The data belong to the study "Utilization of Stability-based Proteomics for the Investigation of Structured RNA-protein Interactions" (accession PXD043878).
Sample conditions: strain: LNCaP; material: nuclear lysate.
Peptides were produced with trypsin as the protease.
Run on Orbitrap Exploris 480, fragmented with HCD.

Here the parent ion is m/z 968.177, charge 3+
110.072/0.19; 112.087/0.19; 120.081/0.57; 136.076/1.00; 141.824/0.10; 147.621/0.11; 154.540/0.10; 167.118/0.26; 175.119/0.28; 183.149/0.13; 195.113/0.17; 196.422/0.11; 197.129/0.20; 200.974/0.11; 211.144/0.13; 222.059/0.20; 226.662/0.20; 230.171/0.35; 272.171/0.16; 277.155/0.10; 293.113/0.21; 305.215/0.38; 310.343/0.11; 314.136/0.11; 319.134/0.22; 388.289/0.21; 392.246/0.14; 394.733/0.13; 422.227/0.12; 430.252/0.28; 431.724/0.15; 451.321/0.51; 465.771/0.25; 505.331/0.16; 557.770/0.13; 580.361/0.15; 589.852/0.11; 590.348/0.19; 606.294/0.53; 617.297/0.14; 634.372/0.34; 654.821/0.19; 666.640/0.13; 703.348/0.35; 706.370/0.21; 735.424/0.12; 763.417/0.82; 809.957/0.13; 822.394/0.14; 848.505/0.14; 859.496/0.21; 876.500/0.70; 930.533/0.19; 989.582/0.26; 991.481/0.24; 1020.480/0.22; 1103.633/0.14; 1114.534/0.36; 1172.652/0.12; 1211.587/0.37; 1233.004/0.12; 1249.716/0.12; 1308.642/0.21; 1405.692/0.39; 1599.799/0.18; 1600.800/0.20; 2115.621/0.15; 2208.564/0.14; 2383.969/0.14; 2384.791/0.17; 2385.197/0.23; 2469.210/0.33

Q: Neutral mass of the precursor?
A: Neutral mass: 2901.509 Da; formula: (m/z − 1.00728) × 3.

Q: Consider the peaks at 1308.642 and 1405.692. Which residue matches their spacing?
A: For a gap of 97.050, the match is proline (P), with residue mass 97.053.

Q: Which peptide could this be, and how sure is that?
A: [+304.2071]-SLEEILNSIPPPPPPAMTNEAGAPR (confidence 99%)

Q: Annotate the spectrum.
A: imm R-17 (112.087), y1 (175.119), y2 (272.171), tag ion (305.215), b1 (392.246), b2 (505.331), y11(2+) (557.770), y12(2+) (606.294), b3 (634.372), y13(2+) (654.821), y14(2+) (703.348), a4 (735.424), b4 (763.417), a5 (848.505), b5 (876.500), b6 (989.582), b7 (1103.633), y11 (1114.534), b8-18 (1172.652), y12 (1211.587), y13 (1308.642), y14 (1405.692), y16 (1599.799), y16 iso1 (1600.800)

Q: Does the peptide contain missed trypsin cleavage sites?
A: Missed cleavages: none.